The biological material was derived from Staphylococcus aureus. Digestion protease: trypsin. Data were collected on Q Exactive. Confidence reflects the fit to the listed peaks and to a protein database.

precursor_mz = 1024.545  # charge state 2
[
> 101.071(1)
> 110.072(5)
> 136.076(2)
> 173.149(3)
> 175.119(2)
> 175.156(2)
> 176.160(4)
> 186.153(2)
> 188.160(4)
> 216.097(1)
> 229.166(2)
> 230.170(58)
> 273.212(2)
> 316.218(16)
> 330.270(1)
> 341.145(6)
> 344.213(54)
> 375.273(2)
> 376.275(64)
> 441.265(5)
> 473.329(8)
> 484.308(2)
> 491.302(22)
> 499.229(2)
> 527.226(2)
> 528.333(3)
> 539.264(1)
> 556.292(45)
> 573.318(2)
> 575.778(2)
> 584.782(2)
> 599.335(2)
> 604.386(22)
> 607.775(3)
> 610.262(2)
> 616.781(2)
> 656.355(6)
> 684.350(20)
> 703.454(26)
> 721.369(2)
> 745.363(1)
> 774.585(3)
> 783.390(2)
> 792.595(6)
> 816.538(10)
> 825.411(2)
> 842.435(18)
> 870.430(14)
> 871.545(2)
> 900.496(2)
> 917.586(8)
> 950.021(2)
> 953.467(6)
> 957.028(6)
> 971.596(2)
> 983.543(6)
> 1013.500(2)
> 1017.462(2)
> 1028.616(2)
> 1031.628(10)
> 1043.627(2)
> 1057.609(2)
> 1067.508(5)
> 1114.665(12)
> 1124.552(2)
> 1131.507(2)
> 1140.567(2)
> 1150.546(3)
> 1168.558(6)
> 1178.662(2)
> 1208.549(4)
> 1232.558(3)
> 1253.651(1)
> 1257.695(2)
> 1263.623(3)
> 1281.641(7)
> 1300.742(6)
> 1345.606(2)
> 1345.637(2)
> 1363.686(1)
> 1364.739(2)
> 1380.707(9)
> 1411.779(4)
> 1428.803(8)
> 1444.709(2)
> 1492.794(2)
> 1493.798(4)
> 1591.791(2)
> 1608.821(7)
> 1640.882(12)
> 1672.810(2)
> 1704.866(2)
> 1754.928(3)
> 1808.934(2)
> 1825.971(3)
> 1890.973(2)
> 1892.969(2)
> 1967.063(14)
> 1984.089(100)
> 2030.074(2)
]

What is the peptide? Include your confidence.
  (tmt)-NPDQWM(ox)NTIVIDK(tmt), 99%

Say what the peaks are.
376.275 [y1]; 491.302 [y2]; 604.386 [y3]; 703.454 [y4]; 816.538 [y5]; 917.586 [y6]; 1031.628 [y7]; 1178.662 [y8]; 1364.739 [y9]; 1492.794 [y10]; 1704.866 [y12]; 344.213 [b1]; 441.265 [b2]; 556.292 [b3]; 684.350 [b4]; 870.430 [b5]; 1017.462 [b6]; 1131.507 [b7]; 1232.558 [b8]; 1345.637 [b9]; 1444.709 [b10]; 1672.810 [b12]; 1114.665 [y8-CH4SO]; 1300.742 [y9-CH4SO]; 1428.803 [y10-CH4SO]; 1640.882 [y12-CH4SO]; 539.264 [b3-NH3]; 953.467 [b6-CH4SO]; 1067.508 [b7-CH4SO]; 1168.558 [b8-CH4SO]; 1281.641 [b9-CH4SO]; 1380.707 [b10-CH4SO]; 1493.798 [b11-CH4SO]; 1608.821 [b12-CH4SO]; 316.218 [a1]; 656.355 [a4]; 842.435 [a5]; 216.097 [internal-NT]; 341.145 [internal-PDQ]; 527.226 [internal-PDQW]; 101.071 [immonium Q]; 230.170 [tag ion]

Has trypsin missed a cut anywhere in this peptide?
None present.

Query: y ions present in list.
y1, y2, y3, y4, y5, y6, y7, y8, y9, y10 and y12.

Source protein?
Cell shape-determining protein MreC (D7URR5), residues 121 to 133 (shared; other genes: 6).

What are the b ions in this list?
b1, b2, b3, b4, b5, b6, b7, b8, b9, b10 and b12.